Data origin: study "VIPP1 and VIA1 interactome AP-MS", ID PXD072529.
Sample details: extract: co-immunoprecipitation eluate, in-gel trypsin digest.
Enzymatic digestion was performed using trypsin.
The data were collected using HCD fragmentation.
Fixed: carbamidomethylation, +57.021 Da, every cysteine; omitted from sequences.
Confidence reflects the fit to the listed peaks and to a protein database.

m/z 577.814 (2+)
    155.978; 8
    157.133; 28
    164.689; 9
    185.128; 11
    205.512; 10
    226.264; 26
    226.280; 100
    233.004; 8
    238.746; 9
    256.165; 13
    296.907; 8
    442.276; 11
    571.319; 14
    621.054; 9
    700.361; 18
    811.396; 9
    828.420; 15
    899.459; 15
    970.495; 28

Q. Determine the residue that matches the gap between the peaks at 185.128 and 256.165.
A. That is a gap of 71.037, so it matches alanine (A) (residue mass 71.037).

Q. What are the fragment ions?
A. 442.276 y4; 571.319 y5; 700.361 y6; 828.420 y7; 899.459 y8; 970.495 y9; 185.128 b2; 256.165 b3; 811.396 y7-NH3; 157.133 a2

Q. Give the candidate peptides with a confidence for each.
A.
1. AIAAQEEPLGR [very high, 99%]

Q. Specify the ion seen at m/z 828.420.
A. That peak, m/z 828.420, is y7: the last 7 residues (QEEPLGR), charge 1+.

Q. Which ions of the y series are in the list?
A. y4, y5, y6, y7, y8 and y9.